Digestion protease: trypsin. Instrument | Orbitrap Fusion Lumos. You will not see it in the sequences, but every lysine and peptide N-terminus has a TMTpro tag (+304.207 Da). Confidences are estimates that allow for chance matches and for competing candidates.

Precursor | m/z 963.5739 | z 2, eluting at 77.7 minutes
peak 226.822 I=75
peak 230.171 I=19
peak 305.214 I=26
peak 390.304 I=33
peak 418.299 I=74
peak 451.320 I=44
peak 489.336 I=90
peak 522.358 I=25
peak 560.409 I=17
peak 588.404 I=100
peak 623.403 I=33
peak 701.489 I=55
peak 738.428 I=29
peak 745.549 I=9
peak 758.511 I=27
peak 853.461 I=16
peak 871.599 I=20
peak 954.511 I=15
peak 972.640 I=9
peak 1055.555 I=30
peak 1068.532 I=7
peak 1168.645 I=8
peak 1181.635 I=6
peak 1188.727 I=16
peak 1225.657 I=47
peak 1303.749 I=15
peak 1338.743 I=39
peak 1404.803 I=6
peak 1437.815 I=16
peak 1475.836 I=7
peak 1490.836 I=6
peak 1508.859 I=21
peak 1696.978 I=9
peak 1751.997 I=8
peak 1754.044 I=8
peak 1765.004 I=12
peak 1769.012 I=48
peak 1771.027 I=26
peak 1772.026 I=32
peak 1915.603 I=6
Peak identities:
| m/z | ion |
|---|---|
| 451.32 | y(1) |
| 522.36 | y(2) |
| 623.40 | y(3) |
| 738.43 | y(4) |
| 853.46 | y(5) |
| 954.51 | y(6) |
| 1055.56 | y(7) |
| 1168.65 | y(8) |
| 1225.66 | y(9) |
| 1338.74 | y(10) |
| 1437.82 | y(11) |
| 1508.86 | y(12) |
| 418.30 | b(1) |
| 489.34 | b(2) |
| 588.40 | b(3) |
| 701.49 | b(4) |
| 758.51 | b(5) |
| 871.60 | b(6) |
| 972.64 | b(7) |
| 1188.73 | b(9) |
| 1303.75 | b(10) |
| 1404.80 | b(11) |
| 1475.84 | b(12) |
| 1490.84 | y(12)-H2O |
| 390.30 | a(1) |
| 560.41 | a(3) |
| 305.21 | intact tag |
Peptide call: IAVIGLTTDDTAK (moderate, 65%); alternatively IAVLGLTTDDTAK (very weak, 35%)
The I/L forms fit the peaks equally well.
Observed mass: 1925.133 Da